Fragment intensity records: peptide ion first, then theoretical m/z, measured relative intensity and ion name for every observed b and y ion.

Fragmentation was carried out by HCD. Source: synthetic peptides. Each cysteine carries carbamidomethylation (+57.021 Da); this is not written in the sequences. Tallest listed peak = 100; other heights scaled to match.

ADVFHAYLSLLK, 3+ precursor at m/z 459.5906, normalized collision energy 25
147.113	9	y1+
187.071	27	b2+
187.144	1	y3++
230.660	1	y4++
260.197	7	y2+
285.637	1	b5++
286.140	3	b3+
287.202	1	y5++
321.156	1	b6++
368.734	1	y6++
373.281	3	y3+
402.687	1	b7++
404.252	1	y7++
433.208	1	b4+
459.229	1	b8++
460.313	15	y4+
472.782	53	y8++
502.745	1	b9++
546.316	50	y9++
570.267	4	b5+
573.397	8	y5+
595.850	82	y10++
641.304	2	b6+
653.364	100	y11++
736.460	10	y6+
804.367	3	b7+
807.497	21	y7+
917.452	1	b8+
944.556	8	y8+
1004.484	1	b9+
1091.625	1	y9+
1117.568	1	b10+

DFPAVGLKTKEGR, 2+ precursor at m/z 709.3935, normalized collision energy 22
175.119	3	y1+
232.140	14	y2+
263.103	2	b2+
360.155	3	b3+
431.193	8	b4+
494.301	4	y9++
530.261	7	b5+
578.346	100	y11++
590.326	5	y5+
651.880	74	y12++
700.366	39	b7+
718.421	7	y6+
888.526	22	y8+
987.595	3	y9+
1058.632	4	y10+
1155.684	5	y11+
1186.647	6	b11+

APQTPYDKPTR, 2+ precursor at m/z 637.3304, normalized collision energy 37
169.097	12	b2+
175.119	12	y1+
297.156	7	b3+
373.219	18	y3+
390.206	3	y6++
398.203	11	b4+
438.732	17	y7++
489.256	8	y8++
501.314	70	y4+
553.285	2	y9++
601.812	11	y10++
616.341	11	y5+
779.405	10	y6+
876.457	100	y7+
977.505	30	y8+
998.494	2	b9+
1105.564	13	y9+